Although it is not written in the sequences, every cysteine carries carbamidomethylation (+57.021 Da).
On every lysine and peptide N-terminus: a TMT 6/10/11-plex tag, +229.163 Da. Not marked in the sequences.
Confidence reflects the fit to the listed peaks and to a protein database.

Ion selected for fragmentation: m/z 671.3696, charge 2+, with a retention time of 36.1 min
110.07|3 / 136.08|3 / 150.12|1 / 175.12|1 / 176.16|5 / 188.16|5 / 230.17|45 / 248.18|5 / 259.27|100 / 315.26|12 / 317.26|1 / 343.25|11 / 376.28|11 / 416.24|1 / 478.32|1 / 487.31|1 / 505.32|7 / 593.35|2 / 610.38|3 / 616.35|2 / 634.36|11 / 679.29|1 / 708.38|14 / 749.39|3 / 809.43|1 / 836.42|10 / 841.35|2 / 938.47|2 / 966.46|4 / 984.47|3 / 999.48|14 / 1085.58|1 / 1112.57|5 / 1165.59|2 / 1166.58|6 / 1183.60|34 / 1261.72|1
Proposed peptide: IYSDEEK - 0.99
PTMs: only the fixed ones | Elemental formula: C54[13C]8H98N10[15N]2O20 | Calculated mass: 1340.7229 Da | Precursor mass error: +1.3 ppm | Share of listed intensity explained: 46% | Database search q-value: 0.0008 | Measured neutral mass: 1340.725 Da
Marked peaks: {"376.28": "y1", "505.32": "y2", "634.36": "y3", "749.39": "y4", "836.42": "y5", "999.48": "y6", "343.25": "b1", "593.35": "b3", "708.38": "b4", "966.46": "b6", "487.31": "y2-H2O", "616.35": "y3-H2O", "315.26": "a1", "478.32": "a2", "938.47": "a6", "136.08": "Imm-Y", "230.17": "cleaved tag"}

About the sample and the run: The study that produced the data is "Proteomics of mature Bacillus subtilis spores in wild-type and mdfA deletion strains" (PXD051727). The sample was sourced from Bacillus subtilis PY79. Sample details: strain: PY79; material: mature spores; extract: high pH reversed-phase peptide fraction; fraction: 2. The proteins were cleaved with trypsin. MS instrument: Orbitrap Fusion.